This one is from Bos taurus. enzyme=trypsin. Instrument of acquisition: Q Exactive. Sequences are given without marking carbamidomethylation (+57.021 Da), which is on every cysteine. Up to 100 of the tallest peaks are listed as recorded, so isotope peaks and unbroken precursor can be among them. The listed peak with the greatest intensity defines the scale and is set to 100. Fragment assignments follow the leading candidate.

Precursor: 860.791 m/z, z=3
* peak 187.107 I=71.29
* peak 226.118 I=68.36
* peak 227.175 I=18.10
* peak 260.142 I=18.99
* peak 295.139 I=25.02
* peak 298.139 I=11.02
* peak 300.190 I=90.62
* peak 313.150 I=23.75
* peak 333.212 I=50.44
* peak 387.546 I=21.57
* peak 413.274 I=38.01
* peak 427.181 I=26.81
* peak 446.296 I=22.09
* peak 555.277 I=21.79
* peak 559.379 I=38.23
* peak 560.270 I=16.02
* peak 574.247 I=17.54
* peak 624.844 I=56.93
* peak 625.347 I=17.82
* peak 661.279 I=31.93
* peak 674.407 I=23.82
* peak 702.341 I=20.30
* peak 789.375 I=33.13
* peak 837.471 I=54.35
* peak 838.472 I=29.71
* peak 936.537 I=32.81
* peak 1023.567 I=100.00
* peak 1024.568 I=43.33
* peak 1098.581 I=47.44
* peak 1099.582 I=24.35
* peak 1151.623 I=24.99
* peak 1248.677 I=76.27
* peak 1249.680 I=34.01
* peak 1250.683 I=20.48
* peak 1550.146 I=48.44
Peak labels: {"333.212": "y3 +SVK", "446.296": "y4 +L", "559.379": "y5 +L", "674.407": "y6 +N(deam)", "837.471": "y7 +Y", "936.537": "y8 +V", "1023.567": "y9 +S", "1151.623": "y10 +Q", "1248.677": "y11 +P", "624.844": "y11²⁺", "187.107": "b2 +SV", "300.190": "b3 +L", "413.274": "b4 +L", "1098.581": "b10", "226.118": "internal PQ", "227.175": "internal LL", "260.142": "internal MK", "295.139": "internal SPQ-H2O", "298.139": "internal PEA", "313.150": "internal SPQ", "427.181": "internal PEAE", "574.247": "internal PEAEF", "661.279": "internal PEAEFS", "625.347": "y11²⁺ isotope", "838.472": "y7 isotope", "1024.568": "y9 isotope", "1099.582": "b10 isotope", "1249.680": "y11 isotope", "1250.683": "y11 2nd isotope"}
Best candidate: SVLLMKPEAEFSPQSVYN(deam)LLSVK (prob. 0.99)
Modified residues: deamidation on N18
Formula: C118H190N26O36S
Share of listed intensity explained: 88%
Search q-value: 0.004
Protein's organism: Bos taurus
Precursor neutral mass: 2579.351 Da